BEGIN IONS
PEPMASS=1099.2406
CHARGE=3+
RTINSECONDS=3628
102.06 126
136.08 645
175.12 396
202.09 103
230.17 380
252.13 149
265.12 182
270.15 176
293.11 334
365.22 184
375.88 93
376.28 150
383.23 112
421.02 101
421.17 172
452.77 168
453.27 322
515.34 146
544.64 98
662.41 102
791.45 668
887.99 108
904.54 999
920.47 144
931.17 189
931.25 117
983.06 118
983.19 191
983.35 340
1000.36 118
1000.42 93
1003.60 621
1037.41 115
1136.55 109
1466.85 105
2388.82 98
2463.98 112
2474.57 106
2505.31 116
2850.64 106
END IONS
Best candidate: [TMT6plex]-LTAFELVYEQIPATLITDSM[Oxidation]AAAAM[Oxidation]AHR [about even, 60%]
Labelled peaks: 175.12 y1, 515.34 b3, 662.41 b4, 791.45 b5, 904.54 b6, 1003.60 b7, 252.13 PAT-H2O internal, 265.12 YE-CO internal, 270.15 PAT internal, 293.11 YE internal, 383.23 IPAT internal, 421.17 YEQ internal, 102.06 imm E, 136.08 imm Y, 230.17 intact tag

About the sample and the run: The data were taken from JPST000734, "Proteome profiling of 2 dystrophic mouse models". The sample derives from Mus musculus. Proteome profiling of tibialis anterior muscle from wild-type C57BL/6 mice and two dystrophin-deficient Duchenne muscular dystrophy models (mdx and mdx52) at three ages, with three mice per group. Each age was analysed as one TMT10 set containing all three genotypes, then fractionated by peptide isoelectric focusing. Peptides were produced with trypsin as the protease. These are HCD spectra acquired on Q Exactive.